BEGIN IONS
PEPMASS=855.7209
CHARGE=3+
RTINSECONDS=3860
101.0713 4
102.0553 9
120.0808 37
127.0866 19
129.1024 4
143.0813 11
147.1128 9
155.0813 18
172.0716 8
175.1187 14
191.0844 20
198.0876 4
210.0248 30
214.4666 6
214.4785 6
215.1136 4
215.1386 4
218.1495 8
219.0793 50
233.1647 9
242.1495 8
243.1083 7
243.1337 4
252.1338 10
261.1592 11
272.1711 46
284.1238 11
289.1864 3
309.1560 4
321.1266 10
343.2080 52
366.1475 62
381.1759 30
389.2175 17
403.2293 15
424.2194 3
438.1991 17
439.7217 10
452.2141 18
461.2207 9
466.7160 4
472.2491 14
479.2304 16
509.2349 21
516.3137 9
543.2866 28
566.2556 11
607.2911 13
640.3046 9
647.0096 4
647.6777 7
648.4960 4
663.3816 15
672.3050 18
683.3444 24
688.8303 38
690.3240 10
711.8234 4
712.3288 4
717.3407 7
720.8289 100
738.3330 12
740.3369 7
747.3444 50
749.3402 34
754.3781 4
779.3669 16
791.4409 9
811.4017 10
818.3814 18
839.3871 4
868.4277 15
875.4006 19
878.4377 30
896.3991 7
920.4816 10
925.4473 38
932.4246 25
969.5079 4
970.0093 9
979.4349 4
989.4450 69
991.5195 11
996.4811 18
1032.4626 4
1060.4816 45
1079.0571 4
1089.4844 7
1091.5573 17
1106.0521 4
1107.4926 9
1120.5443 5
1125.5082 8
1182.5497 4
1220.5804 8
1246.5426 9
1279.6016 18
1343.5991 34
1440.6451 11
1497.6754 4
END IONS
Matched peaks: 175.1187 [y1 +R]; 272.1711 [y2 +P]; 343.2080 [y3 +A]; 472.2491 [y4 +E]; 543.2866 [y5 +A]; 690.3240 [y6 +M[+15.9949]]; 747.3444 [y7 +G]; 818.3814 [y8 +A]; 875.4006 [y9 +G]; 932.4246 [y10 +G]; 466.7160 [y10++]; 989.4450 [y11 +G]; 1060.4816 [y12 +A]; 1246.5426 [y14 +GE]; 1343.5991 [y15 +P]; 672.3050 [y15++]; 1440.6451 [y16 +P]; 720.8289 [y16++]; 1497.6754 [y17 +G]; 749.3402 [y17++]; 219.0793 [b2 +SM]; 366.1475 [b3 +F]; 479.2304 [b4 +L]; 607.2911 [b5 +Q]; 738.3330 [b6 +M]; 896.3991 [b8 +GT]; 1125.5082 [b11 +TAG]; 683.3444 [y7-CH4SO]; 754.3781 [y8-CH4SO]; 811.4017 [y9-CH4SO]; 868.4277 [y10-CH4SO]; 925.4473 [y11-CH4SO]; 996.4811 [y12-CH4SO]; 1182.5497 [y14-CH4SO]; 1279.6016 [y15-CH4SO]; 640.3046 [y15-CH4SO++]; 688.8303 [y16-CH4SO++]; 711.8234 [y16-H2O++]; 717.3407 [y17-CH4SO++]; 740.3369 [y17-H2O++]; 461.2207 [b4-H2O]; 979.4349 [b9-H2O]; 1107.4926 [b11-H2O]; 191.0844 [a2]; 127.0866 [GP-CO internal]; 155.0813 [GP internal]; 172.0716 [GGG internal]; 233.1647 [FL-CO internal]; 242.1495 [LQ internal]; 243.1083 [AGGG internal]; 252.1338 [GPP internal]; 261.1592 [FL internal]; 284.1238 [PGE internal]; 309.1560 [GPPG internal]; 381.1759 [PPGE internal]; 389.2175 [FLQ internal]; 452.2141 [PPGEA internal]; 509.2349 [PPGEAG internal]; 101.0713 [immonium Q]; 102.0553 [immonium E]; 120.0808 [immonium F]; 712.3288 [y16-H2O++ isotope]
Candidate: SMFLQMGTTAGPPGEAGGGAGM[+15.9949]AEAPR
Confidence: 99%
Monoisotopic mass: 2564.1458 Da
Mass error: -1.9 ppm
Matched intensity: 79%
Backbone bonds with an ion: 22 of 26
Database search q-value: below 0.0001
Source protein: Neurabin-2 (Ppp1r9b, Q6R891)
Order not fixed by the main ion series: S1-M2, G7-T8, T9-A10, G14-E15

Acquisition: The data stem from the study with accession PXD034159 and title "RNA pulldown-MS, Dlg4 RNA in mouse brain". Sample organism: Mus musculus. Sample details: material: brain lysate; extract: RNA pulldown eluate (biotin elution). The digesting enzyme was trypsin. Recorded on Q Exactive HF.